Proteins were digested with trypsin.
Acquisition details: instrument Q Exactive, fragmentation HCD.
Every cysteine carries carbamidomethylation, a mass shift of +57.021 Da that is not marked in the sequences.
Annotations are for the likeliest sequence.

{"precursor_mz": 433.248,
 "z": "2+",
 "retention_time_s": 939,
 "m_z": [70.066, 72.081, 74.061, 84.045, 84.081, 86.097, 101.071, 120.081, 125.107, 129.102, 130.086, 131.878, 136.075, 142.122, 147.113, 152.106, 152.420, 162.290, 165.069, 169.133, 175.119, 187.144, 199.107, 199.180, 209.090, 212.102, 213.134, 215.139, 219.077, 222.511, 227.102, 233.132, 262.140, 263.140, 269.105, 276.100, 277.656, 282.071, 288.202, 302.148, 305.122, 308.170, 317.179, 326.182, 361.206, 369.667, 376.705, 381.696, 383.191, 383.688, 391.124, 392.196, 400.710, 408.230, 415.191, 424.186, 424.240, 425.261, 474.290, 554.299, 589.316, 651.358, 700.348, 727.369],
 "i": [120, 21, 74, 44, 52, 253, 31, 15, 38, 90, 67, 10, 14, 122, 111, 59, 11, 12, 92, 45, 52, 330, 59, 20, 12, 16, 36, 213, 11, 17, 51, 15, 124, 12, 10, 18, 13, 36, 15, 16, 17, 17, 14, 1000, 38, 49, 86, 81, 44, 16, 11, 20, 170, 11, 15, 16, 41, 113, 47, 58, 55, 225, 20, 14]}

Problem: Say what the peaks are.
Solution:
y(1): 175.119
y(2): 288.202
y(3): 425.261
y(4): 554.299
y(4)²⁺: 277.656
y(5): 651.358
y(5)²⁺: 326.182
y(6)²⁺: 376.705
b(2): 215.139
y(3)-NH3: 408.230
y(5)-H2O²⁺: 317.179
a(2): 187.144
precursor-H2O²⁺: 424.240
internal TP: 199.107
internal PE-H2O: 209.090
internal PE: 227.102
P immonium: 70.066
T immonium: 74.061
E-H2O immonium: 84.045
L/I immonium: 86.097

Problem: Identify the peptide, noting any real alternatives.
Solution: LTPEHLR (99%)

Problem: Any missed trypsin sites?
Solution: It has none.

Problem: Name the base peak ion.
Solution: The peak at m/z 326.182 is the ion y(5)²⁺, which here means the last 5 residues (PEHLR), charge 2+.

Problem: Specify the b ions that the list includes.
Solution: b2.